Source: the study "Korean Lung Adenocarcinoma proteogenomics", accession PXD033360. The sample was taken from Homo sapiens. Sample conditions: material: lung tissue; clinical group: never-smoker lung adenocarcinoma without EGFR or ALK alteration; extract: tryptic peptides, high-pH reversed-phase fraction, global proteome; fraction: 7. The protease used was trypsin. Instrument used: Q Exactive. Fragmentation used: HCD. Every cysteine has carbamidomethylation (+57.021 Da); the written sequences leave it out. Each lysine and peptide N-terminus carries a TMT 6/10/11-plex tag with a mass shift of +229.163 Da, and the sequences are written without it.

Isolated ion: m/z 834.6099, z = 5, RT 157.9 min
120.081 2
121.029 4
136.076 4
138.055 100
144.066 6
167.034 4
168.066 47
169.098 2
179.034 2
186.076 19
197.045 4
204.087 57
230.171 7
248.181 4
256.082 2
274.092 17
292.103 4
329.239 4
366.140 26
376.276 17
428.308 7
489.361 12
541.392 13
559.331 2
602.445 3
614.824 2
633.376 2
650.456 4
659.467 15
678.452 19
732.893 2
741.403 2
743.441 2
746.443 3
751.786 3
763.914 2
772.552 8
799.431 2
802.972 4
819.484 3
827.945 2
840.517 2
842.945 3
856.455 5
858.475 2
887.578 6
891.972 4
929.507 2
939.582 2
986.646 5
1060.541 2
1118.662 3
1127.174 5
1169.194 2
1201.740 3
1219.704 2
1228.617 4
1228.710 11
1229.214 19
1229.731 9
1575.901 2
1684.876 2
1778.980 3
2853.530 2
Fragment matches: y(1) at 376.276, y(2) at 489.361, y(3) at 602.445, y(4) at 659.467, y(5) at 772.552, y(6) at 887.578, y(7) at 986.646, y(9) at 1201.740, y(12) at 1575.901, b(1) at 329.239, b(2) at 428.308, b(3) at 541.392, b(4) at 678.452, b(11)(2+) at 741.403, b(11)-NH3(2+) at 732.893, a(4) at 650.456, HexNAc fragment oxonium at 138.055, HexNAc fragment oxonium at 144.066, HexNAc-2H2O oxonium at 168.066, HexNAc-H2O oxonium at 186.076, HexNAc oxonium at 204.087, NeuAc-H2O oxonium at 274.092, NeuAc oxonium at 292.103, HexHexNAc oxonium at 366.140, Y0(3+) at 751.786, Y1(3+) at 819.484, Y0(2+) at 1127.174, Y1(2+) at 1228.710, immonium Y at 136.076, cleaved tag at 230.171, Y1(2+) 13C at 1229.214
Putative peptide: VVLHPN[Glycan:HexNAc4Hex5NeuAc1]YSQVDIGLIK selected as M+2
Posterior probability: 0.90
PTMs: an N-glycan of composition HexNAc4Hex5NeuAc1 on N6; Theoretical neutral mass: 4166.0069 Da; Share of listed intensity explained: 83%; Cleavages seen: 12 of 15; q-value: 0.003; Source protein: Haptoglobin (HP, P00738); Location: 236-251; Precursor neutral mass: 4168.013 Da (M+2 peak); Order not fixed by the main ion series: P5-Y7, S8-Q9